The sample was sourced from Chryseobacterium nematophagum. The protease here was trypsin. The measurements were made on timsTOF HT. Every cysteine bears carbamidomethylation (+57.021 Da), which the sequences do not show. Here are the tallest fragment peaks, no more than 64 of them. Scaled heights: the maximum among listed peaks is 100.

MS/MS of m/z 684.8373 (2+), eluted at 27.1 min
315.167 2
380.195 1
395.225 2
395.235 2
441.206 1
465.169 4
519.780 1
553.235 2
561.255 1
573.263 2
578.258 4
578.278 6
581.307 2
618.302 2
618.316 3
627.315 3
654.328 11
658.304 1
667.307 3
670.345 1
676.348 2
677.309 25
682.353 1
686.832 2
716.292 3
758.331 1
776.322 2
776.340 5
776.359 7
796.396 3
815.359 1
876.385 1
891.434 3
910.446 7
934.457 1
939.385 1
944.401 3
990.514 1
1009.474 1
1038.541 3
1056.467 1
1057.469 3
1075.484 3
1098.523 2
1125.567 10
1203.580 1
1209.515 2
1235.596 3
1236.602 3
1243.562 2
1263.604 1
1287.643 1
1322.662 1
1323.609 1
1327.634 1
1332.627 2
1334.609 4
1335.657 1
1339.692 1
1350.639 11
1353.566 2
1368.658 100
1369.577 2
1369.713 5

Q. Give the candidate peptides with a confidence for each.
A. DQSKNNTWTFK (near certain)

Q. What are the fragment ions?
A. 395.23 y3, 581.31 y4, 682.35 y5, 796.40 y6, 910.45 y7, 1038.54 y8, 519.78 y8++, 1125.57 y9, 627.32 y10++, 573.26 b5, 1075.48 b9, 1235.60 y10-H2O, 1236.60 y10-NH3, 618.32 y10-H2O++, 441.21 b4-H2O, 1057.47 b9-H2O, 1368.66 p

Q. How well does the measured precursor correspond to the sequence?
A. theoretical_mz=684.8308; error=+9.5 ppm.